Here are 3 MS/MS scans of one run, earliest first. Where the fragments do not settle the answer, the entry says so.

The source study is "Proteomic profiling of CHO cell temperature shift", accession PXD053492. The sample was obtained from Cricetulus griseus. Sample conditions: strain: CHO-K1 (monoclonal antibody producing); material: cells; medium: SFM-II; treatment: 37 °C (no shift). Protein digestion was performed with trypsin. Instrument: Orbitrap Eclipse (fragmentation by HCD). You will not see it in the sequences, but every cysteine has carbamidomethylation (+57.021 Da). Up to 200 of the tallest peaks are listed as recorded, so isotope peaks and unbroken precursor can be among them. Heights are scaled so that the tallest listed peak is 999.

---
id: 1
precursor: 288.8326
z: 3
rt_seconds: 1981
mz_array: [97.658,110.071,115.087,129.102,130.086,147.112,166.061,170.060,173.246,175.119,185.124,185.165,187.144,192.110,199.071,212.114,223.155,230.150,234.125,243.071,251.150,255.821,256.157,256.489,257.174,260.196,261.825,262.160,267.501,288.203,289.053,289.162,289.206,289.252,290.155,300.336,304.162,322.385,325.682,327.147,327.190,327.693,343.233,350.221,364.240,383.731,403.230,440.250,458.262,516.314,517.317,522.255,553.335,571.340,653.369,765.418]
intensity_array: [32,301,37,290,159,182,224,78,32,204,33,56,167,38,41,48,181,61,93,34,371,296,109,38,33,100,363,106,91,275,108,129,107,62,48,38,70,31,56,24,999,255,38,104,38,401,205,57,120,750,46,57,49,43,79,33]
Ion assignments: 147.112 -> y1, 260.196 -> y2, 522.255 -> y4, 230.150 -> b2, 343.233 -> b3, 458.262 -> b4, 129.102 -> y1-H2O, 130.086 -> y1-NH3, 571.340 -> y5-CH4SO, 440.250 -> b4-H2O, 267.501 -> prec-CH4SO(3+)
Putative peptide: KTLDM(ox)IK - 0.80 or TIKDM(ox)LK - 0.05

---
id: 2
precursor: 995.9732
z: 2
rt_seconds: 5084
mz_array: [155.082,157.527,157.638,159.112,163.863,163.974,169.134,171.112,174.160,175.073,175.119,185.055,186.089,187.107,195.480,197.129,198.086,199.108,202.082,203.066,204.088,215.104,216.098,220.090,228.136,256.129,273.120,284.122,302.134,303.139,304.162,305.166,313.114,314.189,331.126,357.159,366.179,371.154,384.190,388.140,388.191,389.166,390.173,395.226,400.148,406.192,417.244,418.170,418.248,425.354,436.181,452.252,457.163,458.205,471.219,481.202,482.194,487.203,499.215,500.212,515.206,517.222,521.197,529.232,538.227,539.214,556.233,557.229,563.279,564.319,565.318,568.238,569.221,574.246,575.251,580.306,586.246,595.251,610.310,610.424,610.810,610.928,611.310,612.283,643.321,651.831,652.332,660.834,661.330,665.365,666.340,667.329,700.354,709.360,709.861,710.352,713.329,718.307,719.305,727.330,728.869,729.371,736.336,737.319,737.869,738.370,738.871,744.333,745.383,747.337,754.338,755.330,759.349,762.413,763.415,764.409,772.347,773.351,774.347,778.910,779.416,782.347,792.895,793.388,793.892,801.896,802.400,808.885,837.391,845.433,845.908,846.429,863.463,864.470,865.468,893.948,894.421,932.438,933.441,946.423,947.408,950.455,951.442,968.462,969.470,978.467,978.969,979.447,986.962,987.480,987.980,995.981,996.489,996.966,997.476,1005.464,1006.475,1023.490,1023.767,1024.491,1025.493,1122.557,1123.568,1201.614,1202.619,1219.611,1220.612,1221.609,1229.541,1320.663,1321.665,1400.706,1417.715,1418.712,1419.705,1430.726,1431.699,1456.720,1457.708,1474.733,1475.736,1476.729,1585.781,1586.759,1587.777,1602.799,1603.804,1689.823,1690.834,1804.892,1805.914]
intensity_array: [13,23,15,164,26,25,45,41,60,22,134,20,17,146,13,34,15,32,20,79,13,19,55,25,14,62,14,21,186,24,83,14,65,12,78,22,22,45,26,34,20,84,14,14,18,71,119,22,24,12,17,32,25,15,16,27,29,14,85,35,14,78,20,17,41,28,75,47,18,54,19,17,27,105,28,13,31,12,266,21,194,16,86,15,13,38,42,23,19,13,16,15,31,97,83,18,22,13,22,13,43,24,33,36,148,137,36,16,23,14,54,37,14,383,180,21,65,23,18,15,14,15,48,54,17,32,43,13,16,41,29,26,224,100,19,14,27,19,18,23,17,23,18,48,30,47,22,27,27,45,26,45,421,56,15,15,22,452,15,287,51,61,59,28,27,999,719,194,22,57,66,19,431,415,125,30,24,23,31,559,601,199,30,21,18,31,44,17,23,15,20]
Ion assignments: 175.119 -> y1, 304.162 -> y2, 417.244 -> y3, 564.319 -> y4, 665.365 -> y5, 762.413 -> y6, 863.463 -> y7, 1023.490 -> y8, 1122.557 -> y9, 1219.611 -> y10, 610.310 -> y10(2+), 1320.663 -> y11, 660.834 -> y11(2+), 1417.715 -> y12, 709.360 -> y12(2+), 1474.733 -> y13, 737.869 -> y13(2+), 1602.799 -> y14, 801.896 -> y14(2+), 1689.823 -> y15, 187.107 -> b2, 302.134 -> b3, 389.166 -> b4, 517.222 -> b5, 574.246 -> b6, 772.347 -> b8, 968.462 -> b10, 1229.541 -> b12, 745.383 -> y6-NH3, 1006.475 -> y8-NH3, 1201.614 -> y10-H2O, 651.831 -> y11-H2O(2+), 700.354 -> y12-H2O(2+), 1456.720 -> y13-H2O, 1457.708 -> y13-NH3, 728.869 -> y13-H2O(2+), 1585.781 -> y14-NH3, 792.895 -> y14-H2O(2+), 793.388 -> y14-NH3(2+), 894.421 -> y16-NH3(2+), 284.122 -> b3-H2O, 371.154 -> b4-H2O, 499.215 -> b5-H2O, 556.233 -> b6-H2O, 754.338 -> b8-H2O, 950.455 -> b10-H2O, 951.442 -> b10-NH3, 159.112 -> a2, 986.962 -> prec-H2O(2+), 995.981 -> prec(2+), 155.082 -> int. GP, 169.134 -> int. PV-CO, 171.112 -> int. PT-CO, 175.073 -> int. DS-CO, 185.055 -> int. DS-H2O, 197.129 -> int. PV, 198.086 -> int. SQ-H2O, 199.108 -> int. PT, 203.066 -> int. DS, 215.104 -> int. VD, 216.098 -> int. SQ, 256.129 -> int. GPT, 273.120 -> int. SQG, 313.114 -> int. DSQ-H2O, 331.126 -> int. DSQ, 357.159 -> int. PVC, 384.190 -> int. QGPT, 395.226 -> int. PTPV, 458.205 -> int. TPVC, 303.139 -> b3 iso1, 305.166 -> y2 iso1, 390.173 -> b4 iso1, 418.248 -> y3 iso1, 565.318 -> y4 iso1, 575.251 -> b6 iso1, 610.810 -> y10(2+) iso1, 611.310 -> y10(2+) iso2, 652.332 -> y11-H2O(2+) iso1, 709.861 -> y12(2+) iso1, 729.371 -> y13-H2O(2+) iso1, 738.370 -> y13(2+) iso1, 738.871 -> y13(2+) iso2, 763.415 -> y6 iso1, 773.351 -> b8 iso1, 774.347 -> b8 iso2, 793.892 -> y14-NH3(2+) iso1, 802.400 -> y14(2+) iso1, 864.470 -> y7 iso1, 865.468 -> y7 iso2, 969.470 -> b10 iso1, 1024.491 -> y8 iso1, 1025.493 -> y8 iso2, 1123.568 -> y9 iso1, 1202.619 -> y10-H2O iso1, 1220.612 -> y10 iso1, 1221.609 -> y10 iso2, 1321.665 -> y11 iso1, 1418.712 -> y12 iso1, 1419.705 -> y12 iso2, 1475.736 -> y13 iso1, 1476.729 -> y13 iso2, 1603.804 -> y14 iso1, 1690.834 -> y15 iso1
Putative peptide: SVDSQGPTPVCTPTFLER - 0.99
Chemical formula: C85H135N23O30S
Precursor error: -7.4 ppm
Protein: MKI67 FHA domain-interacting nucleolar phosphoprotein (Nifk, G3H134)
Residues: 254-271

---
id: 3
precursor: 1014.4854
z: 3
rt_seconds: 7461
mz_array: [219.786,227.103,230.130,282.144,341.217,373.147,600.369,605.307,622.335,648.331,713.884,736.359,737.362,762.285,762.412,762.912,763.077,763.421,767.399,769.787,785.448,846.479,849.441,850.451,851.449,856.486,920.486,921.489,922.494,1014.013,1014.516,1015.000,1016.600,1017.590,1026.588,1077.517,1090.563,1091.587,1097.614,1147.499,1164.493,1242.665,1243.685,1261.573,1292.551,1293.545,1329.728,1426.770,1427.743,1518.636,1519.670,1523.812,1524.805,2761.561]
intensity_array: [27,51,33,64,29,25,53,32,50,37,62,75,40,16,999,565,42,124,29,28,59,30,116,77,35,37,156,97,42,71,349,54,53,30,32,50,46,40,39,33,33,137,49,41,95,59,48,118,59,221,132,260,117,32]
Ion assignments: 648.331 -> y5, 846.479 -> y7, 1016.600 -> y9, 1242.665 -> y11, 1329.728 -> y12, 1426.770 -> y13, 713.884 -> y13(2+), 1523.812 -> y14, 762.412 -> y14(2+), 373.147 -> b3, 1164.493 -> b10, 1292.551 -> b11, 1518.636 -> b13, 230.130 -> a2, 227.103 -> int. PE, 282.144 -> int. PPS, 762.912 -> y14(2+) iso1, 1293.545 -> b11 iso1, 1524.805 -> y14 iso1
Putative peptide: AWDGQSFKEDQPEPPSPEGIVVSWLSR - 0.90
Chemical formula: C137H201N35O44
Precursor error: -7.3 ppm
Probable second peptide in the scan: GILGYTEDQVVSCDFNSDSHSSTFDAGAGIALNDNFVK [z=4] - 341.217 -> b4, 736.359 -> y6, 849.441 -> y7, 920.486 -> y8